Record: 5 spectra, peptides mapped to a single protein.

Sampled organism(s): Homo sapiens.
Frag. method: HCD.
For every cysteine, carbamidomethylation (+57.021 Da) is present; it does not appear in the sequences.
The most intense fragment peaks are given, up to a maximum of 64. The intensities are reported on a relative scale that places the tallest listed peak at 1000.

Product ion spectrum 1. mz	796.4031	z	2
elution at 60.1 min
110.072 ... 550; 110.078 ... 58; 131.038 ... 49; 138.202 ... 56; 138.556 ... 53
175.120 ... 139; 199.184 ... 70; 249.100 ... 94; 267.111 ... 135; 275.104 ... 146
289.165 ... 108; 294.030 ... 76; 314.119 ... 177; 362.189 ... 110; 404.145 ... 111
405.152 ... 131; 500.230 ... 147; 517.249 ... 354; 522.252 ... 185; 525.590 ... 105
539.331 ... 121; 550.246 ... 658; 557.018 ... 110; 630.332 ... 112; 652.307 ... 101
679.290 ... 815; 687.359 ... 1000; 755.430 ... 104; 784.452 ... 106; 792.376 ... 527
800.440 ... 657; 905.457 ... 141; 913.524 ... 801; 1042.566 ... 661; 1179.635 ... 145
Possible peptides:
1. (pyro)-QAMVHELLGINNNR	fairly confident, 90%
Marked peaks: 110.072 [immonium H] | 175.120 [y1] | 249.100 [internal-HE-H2O] | 267.111 [internal-HE] | 289.165 [y2] | 314.119 [b3] | 500.230 [y4-NH3] | 517.249 [y4] | 522.252 [a5] | 550.246 [b5] | 630.332 [y5] | 679.290 [b6] | 687.359 [y6] | 792.376 [b7] | 800.440 [y7] | 905.457 [b8] | 913.524 [y8] | 1042.566 [y9] | 1179.635 [y10]

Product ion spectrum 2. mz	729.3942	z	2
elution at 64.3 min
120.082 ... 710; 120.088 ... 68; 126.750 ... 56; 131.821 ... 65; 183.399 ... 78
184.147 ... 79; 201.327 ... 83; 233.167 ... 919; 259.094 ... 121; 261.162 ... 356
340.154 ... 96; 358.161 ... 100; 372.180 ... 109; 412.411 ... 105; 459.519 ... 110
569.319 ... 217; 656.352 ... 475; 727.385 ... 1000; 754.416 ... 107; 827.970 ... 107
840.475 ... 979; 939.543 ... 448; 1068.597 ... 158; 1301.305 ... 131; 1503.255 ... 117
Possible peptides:
1. FLEEVLASGLHSR	confident, 99%
Marked peaks: 120.082 [immonium F] | 233.167 [a2] | 259.094 [internal-EE] | 261.162 [b2] | 340.154 [internal-EEV-H2O] | 358.161 [internal-EEV] | 372.180 [internal-LEE] | 569.319 [y5] | 656.352 [y6] | 727.385 [y7] | 840.475 [y8] | 939.543 [y9]

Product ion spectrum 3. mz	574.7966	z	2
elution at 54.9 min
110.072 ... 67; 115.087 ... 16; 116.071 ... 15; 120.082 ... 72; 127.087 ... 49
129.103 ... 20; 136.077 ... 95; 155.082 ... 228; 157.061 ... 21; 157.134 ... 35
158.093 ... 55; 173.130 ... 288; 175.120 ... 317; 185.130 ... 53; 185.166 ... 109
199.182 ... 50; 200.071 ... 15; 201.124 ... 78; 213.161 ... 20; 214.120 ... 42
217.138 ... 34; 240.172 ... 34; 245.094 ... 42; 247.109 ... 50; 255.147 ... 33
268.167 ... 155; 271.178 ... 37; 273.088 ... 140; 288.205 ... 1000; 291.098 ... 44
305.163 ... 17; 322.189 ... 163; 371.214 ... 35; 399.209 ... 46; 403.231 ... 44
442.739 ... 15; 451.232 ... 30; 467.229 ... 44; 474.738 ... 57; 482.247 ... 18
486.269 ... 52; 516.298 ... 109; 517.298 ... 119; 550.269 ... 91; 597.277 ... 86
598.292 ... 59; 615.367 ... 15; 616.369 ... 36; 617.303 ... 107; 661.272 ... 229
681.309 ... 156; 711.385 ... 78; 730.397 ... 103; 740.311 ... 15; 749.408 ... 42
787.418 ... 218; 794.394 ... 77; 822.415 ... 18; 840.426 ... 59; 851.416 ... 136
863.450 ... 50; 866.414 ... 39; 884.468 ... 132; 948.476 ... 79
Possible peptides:
1. SLPGLMM(ox)DLR	fairly confident, 90%
2. SLPGLM(ox)MDLR	doubtful, 5%
The site of the modification is ambiguous.
Marked peaks for the first candidate: 127.087 [internal-PG-CO] | 155.082 [internal-PG] | 158.093 [y1-NH3] | 173.130 [a2] | 175.120 [y1] | 201.124 [b2] | 268.167 [internal-LPG] | 271.178 [y2-NH3] | 288.205 [y2] | 399.209 [internal-PGLM] | 403.231 [y3] | 442.739 [y8-CH4SO++] | 474.738 [y8++] | 486.269 [y4-CH4SO] | 550.269 [y4] | 661.272 [internal-PGLMM(ox)D] | 681.309 [y5] | 730.397 [y6-CH4SO] | 787.418 [y7-CH4SO] | 794.394 [y6] | 851.416 [y7] | 884.468 [y8-CH4SO] | 948.476 [y8]

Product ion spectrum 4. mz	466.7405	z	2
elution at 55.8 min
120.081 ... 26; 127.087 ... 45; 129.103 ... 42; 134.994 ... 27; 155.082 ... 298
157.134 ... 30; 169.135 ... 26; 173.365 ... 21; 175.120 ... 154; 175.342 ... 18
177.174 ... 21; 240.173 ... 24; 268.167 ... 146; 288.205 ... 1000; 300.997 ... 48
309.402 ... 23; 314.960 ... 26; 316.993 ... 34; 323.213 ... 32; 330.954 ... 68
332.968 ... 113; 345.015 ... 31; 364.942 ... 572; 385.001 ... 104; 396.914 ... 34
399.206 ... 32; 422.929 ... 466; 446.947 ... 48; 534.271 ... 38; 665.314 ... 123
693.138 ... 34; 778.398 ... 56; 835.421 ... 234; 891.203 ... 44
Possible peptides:
1. PGLMMDLR	confident, 99%
Marked peaks: 127.087 [a2] | 155.082 [b2] | 175.120 [y1] | 240.173 [a3] | 268.167 [b3] | 288.205 [y2] | 399.206 [b4] | 534.271 [y4] | 665.314 [y5] | 778.398 [y6] | 835.421 [y7]

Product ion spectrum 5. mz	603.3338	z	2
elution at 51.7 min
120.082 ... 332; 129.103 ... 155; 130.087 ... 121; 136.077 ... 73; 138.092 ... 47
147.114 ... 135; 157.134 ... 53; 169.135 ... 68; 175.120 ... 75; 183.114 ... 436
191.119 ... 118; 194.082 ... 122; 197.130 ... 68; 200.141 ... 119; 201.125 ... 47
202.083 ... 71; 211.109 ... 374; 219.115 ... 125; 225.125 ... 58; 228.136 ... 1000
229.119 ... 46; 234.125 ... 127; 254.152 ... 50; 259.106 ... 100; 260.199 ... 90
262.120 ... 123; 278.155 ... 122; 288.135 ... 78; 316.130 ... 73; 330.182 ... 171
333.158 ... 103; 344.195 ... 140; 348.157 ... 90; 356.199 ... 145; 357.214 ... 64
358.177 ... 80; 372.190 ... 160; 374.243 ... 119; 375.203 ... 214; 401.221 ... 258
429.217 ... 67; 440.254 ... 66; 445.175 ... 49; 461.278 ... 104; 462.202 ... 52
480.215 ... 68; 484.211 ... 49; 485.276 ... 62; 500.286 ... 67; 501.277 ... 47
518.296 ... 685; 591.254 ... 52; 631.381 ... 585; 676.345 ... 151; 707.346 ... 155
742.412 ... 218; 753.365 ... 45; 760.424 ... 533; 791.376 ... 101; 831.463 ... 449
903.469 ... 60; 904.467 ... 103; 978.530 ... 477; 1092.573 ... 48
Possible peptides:
1. LNFAEIGSNIK	confident, 99%
Marked peaks: 120.082 [immonium F] | 129.103 [y1-H2O] | 130.087 [y1-NH3] | 147.114 [y1] | 191.119 [internal-FA-CO] | 200.141 [a2] | 202.083 [internal-SN] | 211.109 [b2-NH3] | 219.115 [internal-FA] | 228.136 [b2] | 234.125 [internal-NF-CO] | 259.106 [internal-GSN] | 260.199 [y2] | 262.120 [internal-NF] | 333.158 [internal-NFA] | 348.157 [internal-FAE] | 357.214 [y3-NH3] | 358.177 [b3-NH3] | 372.190 [internal-IGSN] | 374.243 [y3] | 375.203 [b3] | 429.217 [b4-NH3] | 461.278 [y4] | 462.202 [internal-NFAE] | 500.286 [y5-H2O] | 518.296 [y5] | 631.381 [y6] | 742.412 [y7-H2O] | 760.424 [y7] | 831.463 [y8] | 978.530 [y9] | 1092.573 [y10]

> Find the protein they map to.
Vacuolar protein sorting-associated protein 45 (VPS45, Q9NRW7).

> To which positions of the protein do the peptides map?
QAMVHELLGINNNR (233-246), LNFAEIGSNIK (278-288), SLPGLMMDLR (402-411), PGLMMDLR (404-411), FLEEVLASGLHSR (543-555).

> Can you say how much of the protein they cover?
8% (48 of 570 residues).